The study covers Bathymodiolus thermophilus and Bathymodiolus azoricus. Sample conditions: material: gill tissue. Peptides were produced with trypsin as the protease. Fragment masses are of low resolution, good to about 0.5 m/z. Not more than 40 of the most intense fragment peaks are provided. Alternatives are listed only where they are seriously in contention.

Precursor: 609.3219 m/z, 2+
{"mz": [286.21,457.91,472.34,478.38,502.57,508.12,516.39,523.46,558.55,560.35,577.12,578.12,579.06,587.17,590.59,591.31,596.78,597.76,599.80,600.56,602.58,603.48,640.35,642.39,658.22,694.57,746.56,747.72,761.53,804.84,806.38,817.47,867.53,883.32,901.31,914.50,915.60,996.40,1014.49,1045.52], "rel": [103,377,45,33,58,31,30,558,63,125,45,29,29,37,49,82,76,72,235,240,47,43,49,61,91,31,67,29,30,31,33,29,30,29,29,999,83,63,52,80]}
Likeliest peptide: ATMPAWGSVLGK
P(correct): 0.99
Modified residues: none
Monoisotopic mass: 1216.6274 Da
Explained intensity: 72%
Bonds covered: 7 of 11
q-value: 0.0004
Observed mass: 1216.629 Da
Stretches of unproven order: A1-T2, G7-V9, G11-K12
Matched peaks: 560.35: y6 | 746.56: y7 | 817.47: y8 | 914.50: y9 | 457.91: y9++ | 1045.52: y10 | 523.46: y10++ | 472.34: b5 | 658.22: b6 | 901.31: b9 | 1014.49: b10 | 286.21: b3-H2O | 640.35: b6-H2O | 883.32: b9-H2O | 996.40: b10-H2O | 600.56: parent-H2O++ | 747.72: y7 isotope | 915.60: y9 isotope